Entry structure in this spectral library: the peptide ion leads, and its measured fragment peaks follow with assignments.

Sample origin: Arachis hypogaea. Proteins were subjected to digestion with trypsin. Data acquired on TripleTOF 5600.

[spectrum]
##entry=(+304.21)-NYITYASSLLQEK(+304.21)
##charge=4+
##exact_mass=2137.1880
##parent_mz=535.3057
110.0715 -> I=91
131.0901 -> I=247
136.0769 -> I=993 [imm(Y)]
141.1031 -> I=84
143.1025 -> I=182
145.1102 -> I=142
147.1109 -> I=94
159.1103 -> I=83
188.1116 -> I=91
191.1087 -> I=194
201.1851 -> I=390
203.1854 -> I=149
207.1125 -> I=104
215.1439 -> I=84
219.1974 -> I=287
221.1948 -> I=135
233.1330 -> I=156
237.1191 -> I=117
237.1296 -> I=318
242.1545 -> I=84
246.1505 -> I=267
255.0854 -> I=174
257.0961 -> I=193
259.0957 -> I=821
265.1211 -> I=110 [int TY]
270.1493 -> I=84
288.1605 -> I=84
305.2130 -> I=116 [intact tag]
305.2203 -> I=120
344.1669 -> I=126
360.1897 -> I=132
362.2355 -> I=123
419.2544 -> I=915 [b1]
419.2675 -> I=303
451.3201 -> I=832 [y1]
452.2802 -> I=103
452.3120 -> I=79
473.2052 -> I=99
509.3077 -> I=98
538.3232 -> I=78
552.3709 -> I=78
553.3130 -> I=84
554.3268 -> I=356 [a2]
562.3452 -> I=136 [y2-H2O]
580.3462 -> I=143
580.3686 -> I=332 [y2]
582.3198 -> I=999 [b2]
583.3319 -> I=157
587.2889 -> I=96
598.3879 -> I=104
622.4070 -> I=91
652.3799 -> I=110
665.4553 -> I=78
677.4955 -> I=97
690.4099 -> I=138 [y3-H2O]
692.3794 -> I=106
695.4109 -> I=233 [b3]
699.4298 -> I=105
723.3807 -> I=90
778.4488 -> I=182 [b4-H2O]
796.4401 -> I=163 [b4]
821.5011 -> I=182 [y4]
824.5654 -> I=155
881.5851 -> I=78
How sure: near certain, 99%

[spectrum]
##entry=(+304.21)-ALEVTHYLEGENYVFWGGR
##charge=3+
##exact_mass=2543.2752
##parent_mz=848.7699
110.0737 -> I=999 [imm(H)]
136.0783 -> I=520 [imm(Y)]
145.1029 -> I=112
147.1154 -> I=119
159.0969 -> I=134
160.0895 -> I=126
175.1188 -> I=215 [y1]
201.1839 -> I=223
201.1938 -> I=112
203.1870 -> I=119
219.1964 -> I=275
221.2002 -> I=136
255.0924 -> I=193
259.0969 -> I=135
289.1679 -> I=156
305.2157 -> I=209
376.2484 -> I=477 [b1]
376.2697 -> I=119
418.3049 -> I=145
433.2782 -> I=141
451.3192 -> I=171
458.2382 -> I=118
489.3243 -> I=245 [b2]
489.3483 -> I=208
618.3762 -> I=573 [b3]
618.4063 -> I=222
619.3626 -> I=239
622.2901 -> I=119
622.3267 -> I=170
637.3530 -> I=119
638.3652 -> I=181
641.2999 -> I=253
641.3300 -> I=127
642.3196 -> I=141
717.4214 -> I=134
717.4429 -> I=282 [b4]
717.4706 -> I=185
721.3730 -> I=119 [y6]
774.4856 -> I=192
800.4185 -> I=253
800.4582 -> I=193
800.4815 -> I=112 [b5-H2O]
800.5046 -> I=371
801.4523 -> I=216
818.4748 -> I=289
818.4998 -> I=253 [b5]
818.5279 -> I=178
887.3762 -> I=125
913.4695 -> I=156
913.4897 -> I=156
913.5375 -> I=170
937.5500 -> I=230 [b6-H2O]
955.5490 -> I=289 [b6]
1057.4550 -> I=122
1118.6158 -> I=193 [b7]
1184.5521 -> I=284 [y10]
1184.5781 -> I=178
1193.7095 -> I=125
1231.7181 -> I=123 [b8]
1313.5846 -> I=401 [y11]
1313.6194 -> I=134
1426.6569 -> I=163 [y12]
1426.6984 -> I=252
2543.2620 -> I=335
How sure: near certain, 99%